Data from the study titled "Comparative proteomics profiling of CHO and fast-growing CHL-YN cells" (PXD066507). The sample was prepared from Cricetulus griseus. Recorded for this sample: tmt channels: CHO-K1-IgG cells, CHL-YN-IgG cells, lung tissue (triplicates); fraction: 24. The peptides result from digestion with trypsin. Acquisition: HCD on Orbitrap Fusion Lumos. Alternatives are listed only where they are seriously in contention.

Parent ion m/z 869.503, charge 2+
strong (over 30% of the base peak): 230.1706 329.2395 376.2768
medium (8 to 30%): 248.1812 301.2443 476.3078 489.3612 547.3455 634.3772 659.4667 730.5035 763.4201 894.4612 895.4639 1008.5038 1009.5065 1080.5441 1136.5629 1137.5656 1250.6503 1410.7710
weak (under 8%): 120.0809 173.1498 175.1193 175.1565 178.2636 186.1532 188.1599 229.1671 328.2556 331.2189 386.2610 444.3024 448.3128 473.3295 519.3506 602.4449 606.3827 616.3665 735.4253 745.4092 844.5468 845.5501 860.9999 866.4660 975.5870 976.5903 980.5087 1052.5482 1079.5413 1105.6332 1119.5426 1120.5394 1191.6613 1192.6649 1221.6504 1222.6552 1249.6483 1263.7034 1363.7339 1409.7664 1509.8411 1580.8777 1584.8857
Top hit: [TMT6plex]-VFASEMNAGIIK[TMT6plex] [99%]
Calculated monoisotopic mass: 1736.9901 Da
Share of listed intensity explained: 75%
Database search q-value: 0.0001
Precursor neutral mass: 1736.991 Da
Order not fixed by the main ion series: none
Ion assignments: 376.2768 is y1, 489.3612 is y2, 602.4449 is y3, 659.4667 is y4, 730.5035 is y5, 844.5468 is y6, 975.5870 is y7, 1191.6613 is y9, 1409.7664 is y11, 329.2395 is b1, 476.3078 is b2, 547.3455 is b3, 634.3772 is b4, 763.4201 is b5, 894.4612 is b6, 1008.5038 is b7, 1079.5413 is b8, 1136.5629 is b9, 1249.6483 is b10, 616.3665 is b4-H2O, 745.4092 is b5-H2O, 1119.5426 is b9-NH3, 301.2443 is a1, 448.3128 is a2, 519.3506 is a3, 606.3827 is a4, 735.4253 is a5, 866.4660 is a6, 980.5087 is a7, 1221.6504 is a10, 120.0809 is F immonium, 230.1706 is tag ion, 845.5501 is y6 M+1, 895.4639 is b6 M+1, 1009.5065 is b7 M+1, 1120.5394 is b9-NH3 M+1